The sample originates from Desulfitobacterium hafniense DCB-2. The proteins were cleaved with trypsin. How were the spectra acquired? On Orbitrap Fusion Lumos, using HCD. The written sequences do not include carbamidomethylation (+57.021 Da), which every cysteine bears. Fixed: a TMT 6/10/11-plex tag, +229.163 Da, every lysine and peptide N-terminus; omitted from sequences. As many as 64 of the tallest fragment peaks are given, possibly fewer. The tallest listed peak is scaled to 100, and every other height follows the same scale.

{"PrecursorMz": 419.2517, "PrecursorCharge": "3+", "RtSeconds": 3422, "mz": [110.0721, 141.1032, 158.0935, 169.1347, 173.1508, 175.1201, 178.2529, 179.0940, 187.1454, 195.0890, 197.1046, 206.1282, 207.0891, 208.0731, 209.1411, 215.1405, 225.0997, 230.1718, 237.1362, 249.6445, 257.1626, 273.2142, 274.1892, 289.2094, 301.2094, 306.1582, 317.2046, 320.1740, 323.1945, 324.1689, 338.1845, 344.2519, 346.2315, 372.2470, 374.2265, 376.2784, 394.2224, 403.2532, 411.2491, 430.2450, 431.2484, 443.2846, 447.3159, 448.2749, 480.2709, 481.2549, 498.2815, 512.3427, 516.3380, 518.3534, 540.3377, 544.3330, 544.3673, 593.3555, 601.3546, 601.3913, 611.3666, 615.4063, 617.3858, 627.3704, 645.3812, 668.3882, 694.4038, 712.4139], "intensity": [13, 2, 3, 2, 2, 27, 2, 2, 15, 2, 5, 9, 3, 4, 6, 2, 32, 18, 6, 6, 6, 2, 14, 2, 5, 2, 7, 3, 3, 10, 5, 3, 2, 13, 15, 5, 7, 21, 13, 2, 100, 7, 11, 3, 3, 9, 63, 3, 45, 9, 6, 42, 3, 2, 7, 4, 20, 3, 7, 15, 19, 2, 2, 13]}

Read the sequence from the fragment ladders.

Precursor m/z = 419.2517, charge = 3+, neutral mass = 1254.733 Da.

In the y series, reading runs from the C-terminus and begins at water plus a proton (19.018):
y1 175.1201: +156.1023 = R
y2 274.1892: +99.0691 = V
y3 411.2491: +137.0599 = H
y4 498.2815: +87.0324 = S
y5 611.3666: +113.0851 = L/I
y6 712.4139: +101.0473 = T
From the last y ion up to MH+: 543.33 = an unresolved gap

b ladder, starting at 1.007 for a proton, read from the N-terminus:
b1 317.2046: +316.1973 = S with the terminal +229.16
b2 374.2265: +57.0219 = G
b3 431.2484: +57.0219 = G
b4 544.3330: +113.0846 = L/I
b5 645.3812: +101.0482 = T

Peptide matched to the spectrum: SGGITISHVR, computed mass 1254.725 Da. The mass differences alone cannot distinguish L from I.

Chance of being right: 99%
Matched peaks:
- 110.0721: imm(H)
- 158.0935: y1-NH3
- 175.1201: y1
- 187.1454: int. IT-CO
- 197.1046: int. SH-CO
- 206.1282: y3++
- 207.0891: int. SH-H2O
- 209.1411: int. HV-CO
- 215.1405: int. IT
- 225.0997: int. SH
- 230.1718: cleaved tag
- 237.1362: int. HV
- 249.6445: y4++
- 257.1626: y2-NH3
- 274.1892: y2
- 289.2094: a1
- 306.1582: int. SHV-H2O
- 317.2046: b1
- 320.1740: int. ISH-H2O
- 324.1689: int. SHV
- 338.1845: int. ISH
- 346.2315: a2
- 374.2265: b2
- 394.2224: y3-NH3
- 403.2532: a3
- 411.2491: y3
- 431.2484: b3
- 480.2709: y4-H2O
- 481.2549: y4-NH3
- 498.2815: y4
- 516.3380: a4
- 544.3330: b4
- 593.3555: y5-H2O
- 611.3666: y5
- 617.3858: a5
- 627.3704: b5-H2O
- 645.3812: b5
- 694.4038: y6-H2O
- 712.4139: y6